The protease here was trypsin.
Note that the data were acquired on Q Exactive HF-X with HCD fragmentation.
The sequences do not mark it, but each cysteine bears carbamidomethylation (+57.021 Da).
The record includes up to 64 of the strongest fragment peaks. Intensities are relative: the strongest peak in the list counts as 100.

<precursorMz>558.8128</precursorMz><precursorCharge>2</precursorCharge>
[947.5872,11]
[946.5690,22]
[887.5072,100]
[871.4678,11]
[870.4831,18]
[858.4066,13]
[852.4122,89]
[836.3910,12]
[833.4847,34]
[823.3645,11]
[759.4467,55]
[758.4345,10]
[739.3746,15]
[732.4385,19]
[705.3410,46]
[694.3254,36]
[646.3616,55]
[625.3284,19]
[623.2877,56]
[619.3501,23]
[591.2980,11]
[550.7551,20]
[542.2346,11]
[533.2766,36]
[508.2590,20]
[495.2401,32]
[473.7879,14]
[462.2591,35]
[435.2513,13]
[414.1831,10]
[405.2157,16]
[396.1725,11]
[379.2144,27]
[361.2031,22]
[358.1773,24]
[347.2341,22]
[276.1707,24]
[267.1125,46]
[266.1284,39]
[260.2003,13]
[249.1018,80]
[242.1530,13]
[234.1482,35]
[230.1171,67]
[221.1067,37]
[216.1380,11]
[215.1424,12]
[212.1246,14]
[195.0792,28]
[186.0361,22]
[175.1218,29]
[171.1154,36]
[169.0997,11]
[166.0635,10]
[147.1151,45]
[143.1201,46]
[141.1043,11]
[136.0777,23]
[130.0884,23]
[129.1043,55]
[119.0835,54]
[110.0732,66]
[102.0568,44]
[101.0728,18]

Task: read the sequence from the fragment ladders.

Precursor m/z 558.8128 at 2+ works out to 1115.611 Da neutral mass.

y ions read from the C-terminal end; the starting point is water plus a proton (19.018):
y1 175.1218: +156.1040 = R
y2 276.1707: +101.0489 = T
y3 405.2157: +129.0450 = E
y4 533.2766: +128.0609 = Q
y5 646.3616: +113.0850 = L/I
y6 759.4467: +113.0851 = L/I
y7 887.5072: +128.0605 = Q
Intact peptide (MH+) less the final y ion: 229.11 = a gap consistent with Q + T

Series: b; read from: N-terminus; start: a proton (1.007):
b2 230.1171: +229.1098 = a gap consistent with Q + T
b3 358.1773: +128.0602 = Q

Putting the steps together: (229.1098 Da)QLLQETR. This is not a full sequence. I and L are not distinguished.

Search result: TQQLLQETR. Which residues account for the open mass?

229.1098 Da is TQ, whose residues add up to 229.106.
The peptide's calculated mass is 1115.593 Da.

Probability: 99%
Labelled peaks: 887.51 -> y7 | 230.12 -> b2 | 759.45 -> y6 | 646.36 -> y5 | 102.06 -> imm. E | 533.28 -> y4 | 175.12 -> y1 | 276.17 -> y2 | 358.18 -> b3 | 101.07 -> imm. Q | 870.48 -> y7-NH3 | 405.22 -> y3 | 435.25 -> y7-H2O 2+
Probable co-eluting peptide: HQLEDAENNYDLSK (3+), giving 147.12 -> y1 | 234.15 -> y2 | 266.13 -> b2 | 347.23 -> y3 | 379.21 -> b3 | 462.26 -> y4 | 508.26 -> b4 | 623.29 -> b5 | 625.33 -> y5 | 694.33 -> b6 | 739.37 -> y6